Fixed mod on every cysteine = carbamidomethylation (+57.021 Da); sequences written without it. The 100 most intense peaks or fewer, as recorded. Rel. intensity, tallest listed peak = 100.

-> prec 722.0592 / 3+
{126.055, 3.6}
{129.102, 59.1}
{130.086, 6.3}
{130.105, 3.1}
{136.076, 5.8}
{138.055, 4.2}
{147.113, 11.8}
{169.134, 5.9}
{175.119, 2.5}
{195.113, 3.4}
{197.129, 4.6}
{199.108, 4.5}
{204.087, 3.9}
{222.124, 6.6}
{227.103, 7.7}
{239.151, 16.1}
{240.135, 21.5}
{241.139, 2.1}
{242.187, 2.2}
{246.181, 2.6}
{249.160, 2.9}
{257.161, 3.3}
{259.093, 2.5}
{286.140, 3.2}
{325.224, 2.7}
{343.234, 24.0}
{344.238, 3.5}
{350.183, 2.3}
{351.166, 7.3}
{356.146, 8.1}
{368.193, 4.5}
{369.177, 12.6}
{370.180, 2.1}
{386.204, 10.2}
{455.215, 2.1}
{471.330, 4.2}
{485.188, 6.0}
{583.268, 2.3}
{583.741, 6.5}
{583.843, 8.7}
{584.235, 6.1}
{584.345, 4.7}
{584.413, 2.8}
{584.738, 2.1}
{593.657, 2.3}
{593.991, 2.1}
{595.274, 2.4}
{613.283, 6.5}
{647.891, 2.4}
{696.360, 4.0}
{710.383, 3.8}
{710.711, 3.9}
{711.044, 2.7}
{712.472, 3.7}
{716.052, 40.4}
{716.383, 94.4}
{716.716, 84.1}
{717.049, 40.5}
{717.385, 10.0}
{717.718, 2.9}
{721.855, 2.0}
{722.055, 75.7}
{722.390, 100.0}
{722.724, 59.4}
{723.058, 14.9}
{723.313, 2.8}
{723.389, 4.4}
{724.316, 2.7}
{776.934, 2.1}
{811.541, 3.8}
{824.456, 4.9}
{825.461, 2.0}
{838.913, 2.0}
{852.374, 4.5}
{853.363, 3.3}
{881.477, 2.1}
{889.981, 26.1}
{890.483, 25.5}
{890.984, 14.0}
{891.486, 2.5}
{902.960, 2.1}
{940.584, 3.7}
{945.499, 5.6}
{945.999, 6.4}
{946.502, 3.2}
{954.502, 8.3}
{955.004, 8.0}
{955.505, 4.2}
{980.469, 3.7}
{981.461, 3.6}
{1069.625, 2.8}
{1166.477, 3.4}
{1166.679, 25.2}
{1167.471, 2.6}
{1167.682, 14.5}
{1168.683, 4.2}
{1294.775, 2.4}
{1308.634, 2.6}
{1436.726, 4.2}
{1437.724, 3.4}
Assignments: {"129.102": "y(1)-H2O", "130.086": "y(1)-NH3", "130.105": "y(1)-H2O 13C", "147.113": "y(1)", "169.134": "int. PV-CO", "197.129": "int. PV", "199.108": "int. EP-CO", "227.103": "int. EP", "239.151": "b(2)-H2O", "240.135": "b(2)-NH3", "241.139": "b(2)-NH3 13C", "242.187": "int. LK", "246.181": "y(2)", "257.161": "b(2)", "259.093": "int. EE", "325.224": "y(3)-H2O", "343.234": "y(3)", "344.238": "y(3) 13C", "356.146": "int. EPE", "368.193": "b(3)-H2O", "369.177": "b(3)-NH3", "370.180": "b(3)-NH3 13C", "386.204": "b(3)", "455.215": "int. PEEV", "471.330": "y(4)", "485.188": "int. EPEE", "583.843": "y(10)^2", "584.345": "y(10)^2 13C", "584.413": "y(5)", "593.657": "y(15)^3", "593.991": "y(15)^3 13C", "595.274": "b(5)-NH3", "613.283": "int. PEEEK", "647.891": "y(11)^2", "696.360": "int. PEEVQL", "712.472": "y(6)", "716.052": "parent-H2O^3", "716.383": "parent-NH3^3", "716.716": "parent-NH3^3 13C", "717.049": "parent-NH3^3 13C2", "717.385": "parent-NH3^3 13C3", "722.055": "parent^3", "722.390": "parent^3 13C", "722.724": "parent^3 13C2", "723.058": "parent^3 13C3", "776.934": "y(13)^2", "811.541": "y(7)", "838.913": "b(14)-NH3^2", "852.374": "b(7)-H2O", "853.363": "b(7)-NH3", "889.981": "y(15)^2", "890.483": "y(15)^2 13C", "890.984": "y(15)^2 13C2", "891.486": "y(15)^2 13C3", "902.960": "b(15)-NH3^2", "940.584": "y(8)", "945.499": "y(16)-H2O^2", "945.999": "y(16)-H2O^2 13C", "946.502": "y(16)-H2O^2 13C2", "954.502": "y(16)^2", "955.004": "y(16)^2 13C", "955.505": "y(16)^2 13C2", "980.469": "b(8)-H2O", "1069.625": "y(9)", "1166.679": "y(10)", "1167.682": "y(10) 13C", "1168.683": "y(10) 13C2", "1294.775": "y(11)"}
Best match: QKEPEEEKPEEVQLKPVK
Probability correct: 0.99
PTMs: none
Molecular formula: C95H158N24O33
Monoisotopic mass: 2163.1423 Da
Error: +6.2 ppm
Backbone bonds with an ion: 14 of 17
Source protein: Titin-like protein (Bmtitin1, Q8T102)
Organism: Bombyx mori
Neutral mass: 2163.156 Da
Order not fixed by the main ion series: Q1-K2, P4-E5

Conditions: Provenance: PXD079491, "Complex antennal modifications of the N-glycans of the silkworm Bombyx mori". This one is from Bombyx mori. Recorded for this sample: extract: HILIC glycopeptide enrichment, trypsin in-solution digest. Protease for the digest: trypsin. MS instrument: Q Exactive HF | fragmentation: HCD.